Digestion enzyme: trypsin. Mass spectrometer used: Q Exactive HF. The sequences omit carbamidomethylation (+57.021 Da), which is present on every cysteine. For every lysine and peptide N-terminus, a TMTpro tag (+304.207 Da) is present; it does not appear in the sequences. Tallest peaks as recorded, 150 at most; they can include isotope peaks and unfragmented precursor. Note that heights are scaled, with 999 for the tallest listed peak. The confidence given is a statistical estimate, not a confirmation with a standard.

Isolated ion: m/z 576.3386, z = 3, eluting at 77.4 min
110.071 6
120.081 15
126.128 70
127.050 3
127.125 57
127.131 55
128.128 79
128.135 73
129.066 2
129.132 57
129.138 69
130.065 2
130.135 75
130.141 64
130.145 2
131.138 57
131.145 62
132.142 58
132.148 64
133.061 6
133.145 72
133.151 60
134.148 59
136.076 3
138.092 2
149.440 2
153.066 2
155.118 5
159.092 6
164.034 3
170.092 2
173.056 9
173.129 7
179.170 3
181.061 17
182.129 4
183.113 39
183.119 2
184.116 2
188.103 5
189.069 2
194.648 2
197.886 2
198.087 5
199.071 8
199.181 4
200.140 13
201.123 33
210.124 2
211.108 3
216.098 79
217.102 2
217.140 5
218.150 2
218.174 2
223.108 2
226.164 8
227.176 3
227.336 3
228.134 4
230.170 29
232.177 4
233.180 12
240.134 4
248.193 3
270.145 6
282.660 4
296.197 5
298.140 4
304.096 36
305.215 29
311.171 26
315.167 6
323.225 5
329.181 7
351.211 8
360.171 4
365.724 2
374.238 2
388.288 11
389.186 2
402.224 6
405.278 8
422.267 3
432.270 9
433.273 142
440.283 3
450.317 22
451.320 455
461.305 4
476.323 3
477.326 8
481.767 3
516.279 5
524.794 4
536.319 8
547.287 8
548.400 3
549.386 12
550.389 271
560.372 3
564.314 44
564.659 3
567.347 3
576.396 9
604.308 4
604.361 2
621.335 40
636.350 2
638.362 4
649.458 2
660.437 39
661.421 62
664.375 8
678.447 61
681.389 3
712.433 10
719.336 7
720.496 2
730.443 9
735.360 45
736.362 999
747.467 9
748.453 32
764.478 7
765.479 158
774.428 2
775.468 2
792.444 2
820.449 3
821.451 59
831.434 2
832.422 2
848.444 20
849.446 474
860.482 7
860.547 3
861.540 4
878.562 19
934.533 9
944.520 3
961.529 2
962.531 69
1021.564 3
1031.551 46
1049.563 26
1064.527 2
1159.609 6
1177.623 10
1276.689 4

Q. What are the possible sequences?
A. QMGDILSQVK
Match confidence: 0.99

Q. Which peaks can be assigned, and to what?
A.
- 126.128: reporter ion
- 127.125: reporter ion
- 127.131: reporter ion
- 128.128: reporter ion
- 128.135: reporter ion
- 129.132: reporter ion
- 129.138: reporter ion
- 130.135: reporter ion
- 130.141: reporter ion
- 130.145: reporter ion
- 131.138: reporter ion
- 131.145: reporter ion
- 132.142: reporter ion
- 132.148: reporter ion
- 133.145: reporter ion
- 133.151: reporter ion
- 134.148: reporter ion
- 173.056: internal GD
- 173.129: internal LS-CO
- 183.113: internal LS-H2O
- 184.116: internal LS-H2O iso1
- 188.103: internal SQ-CO
- 189.069: internal MG
- 198.087: internal SQ-H2O
- 199.181: internal IL-CO
- 200.140: internal QV-CO
- 201.123: internal LS
- 216.098: internal SQ
- 217.102: internal SQ iso1
- 226.164: y1^2
- 227.176: internal IL
- 228.134: internal QV
- 304.096: internal MGD
- 305.215: whole tag
- 311.171: internal LSQ-H2O
- 315.167: internal SQV
- 329.181: internal LSQ
- 374.238: y4-H2O^2
- 405.278: a1
- 433.273: b1
- 451.320: y1
- 536.319: a2
- 547.287: b2-NH3
- 550.389: y2
- 564.314: b2
- 604.308: b3-NH3
- 621.335: b3
- 660.437: y3-H2O
- 661.421: y3-NH3
- 678.447: y3
- 719.336: b4-NH3
- 736.362: b4
- 747.467: y4-H2O
- 748.453: y4-NH3
- 765.479: y4
- 821.451: a5
- 831.434: b5-H2O
- 832.422: b5-NH3
- 849.446: b5
- 860.547: y5-H2O
- 861.540: y5-NH3
- 878.562: y5
- 934.533: a6
- 944.520: b6-H2O
- 962.531: b6
- 1021.564: a7
- 1031.551: b7-H2O
- 1049.563: b7
- 1159.609: b8-H2O
- 1177.623: b8
- 1276.689: b9

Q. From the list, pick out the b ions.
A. b1, b2, b3, b4, b5, b6, b7, b8 and b9.

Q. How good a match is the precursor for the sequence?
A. That is an error of -0.3 ppm, since the calculated m/z is 576.3388.

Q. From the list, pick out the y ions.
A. y1, y2, y3, y4 and y5.